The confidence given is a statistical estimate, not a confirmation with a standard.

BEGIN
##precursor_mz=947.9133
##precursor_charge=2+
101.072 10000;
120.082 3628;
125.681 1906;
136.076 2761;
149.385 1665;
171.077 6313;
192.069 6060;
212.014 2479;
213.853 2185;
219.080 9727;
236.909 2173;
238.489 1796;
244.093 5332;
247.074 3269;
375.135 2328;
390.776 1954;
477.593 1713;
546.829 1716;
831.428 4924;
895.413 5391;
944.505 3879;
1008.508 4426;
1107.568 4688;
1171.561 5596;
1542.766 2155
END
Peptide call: DMQDSFYITEETLM(ox)R - 0.90
PTMs: oxidation on M14; Formula: C80H123N19O30S2; Precursor mass error: -0.2 ppm; Bond coverage: 5 of 14; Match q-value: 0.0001; Species: Bacillus subtilis; Observed mass: 1893.812 Da
Assignments: {"895.413": "y7", "1008.508": "y8", "1171.561": "y9", "247.074": "b2", "375.135": "b3", "944.505": "y8-CH4SO", "1107.568": "y9-CH4SO", "219.080": "a2", "101.072": "immonium Q", "120.082": "immonium F", "136.076": "immonium Y"}

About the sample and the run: Biological source: Bacillus subtilis subsp. subtilis str. 168. Recorded for this sample: strain: 168. Proteins were subjected to digestion with trypsin. Tandem mass spectra were obtained on Q Exactive.